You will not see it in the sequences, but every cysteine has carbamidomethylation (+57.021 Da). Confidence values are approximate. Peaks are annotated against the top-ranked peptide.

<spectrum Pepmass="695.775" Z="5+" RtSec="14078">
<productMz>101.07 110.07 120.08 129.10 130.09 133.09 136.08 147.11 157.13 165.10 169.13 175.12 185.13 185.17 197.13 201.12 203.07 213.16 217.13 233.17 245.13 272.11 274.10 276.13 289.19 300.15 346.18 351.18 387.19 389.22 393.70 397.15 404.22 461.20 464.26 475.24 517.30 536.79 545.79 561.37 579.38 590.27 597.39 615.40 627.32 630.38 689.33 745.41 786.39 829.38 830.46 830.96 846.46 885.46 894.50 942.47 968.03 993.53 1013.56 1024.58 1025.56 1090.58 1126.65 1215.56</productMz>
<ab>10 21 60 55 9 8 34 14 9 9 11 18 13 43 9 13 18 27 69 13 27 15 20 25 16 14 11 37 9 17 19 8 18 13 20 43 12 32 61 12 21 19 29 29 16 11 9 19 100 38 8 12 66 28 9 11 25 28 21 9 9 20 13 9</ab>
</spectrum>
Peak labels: y1 175.12, y3 475.24, y4 590.27, y5 689.33, y6 786.39, y6++ 393.70, y7 885.46, y8 1013.56, y9 1126.65, y13++ 830.46, y14++ 894.50, y15++ 968.03, y16++ 1024.58, b3 351.18, b4 464.26, b5 627.32, b7 829.38, b8 942.47, b11 1215.56, internal SDA 274.10, internal DAL 300.15, internal LSDA 387.19, internal IFQ 389.22, immonium Q 101.07, immonium H 110.07, immonium F 120.08, immonium Y 136.08, y13++ M+1 830.96
Proposed sequence: VNHLYSDLSDALVIFQLYEKIKVPVDWNR [99%]
Formula: C162H248N40O45; Theoretical neutral mass: 3473.8347 Da; Cleavages seen: 18 of 28; Protein match: Plastin-2 (LCP1, P13796); Species: Homo sapiens; Measured neutral mass: 3473.839 Da; Residues whose order the peaks leave open: V1-H3, S6-D7, S9-A11, L12-V13, L17-K20, W27-N28

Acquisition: Species of origin: Homo sapiens. Sample details: material: peripheral blood mononuclear cells; treatment: inflammatory stimulation; extract: cytoplasmic protein fraction; method: Q Exactive, shotgun LC-MS/MS. For digestion, trypsin was used. How were the ions fragmented? By HCD.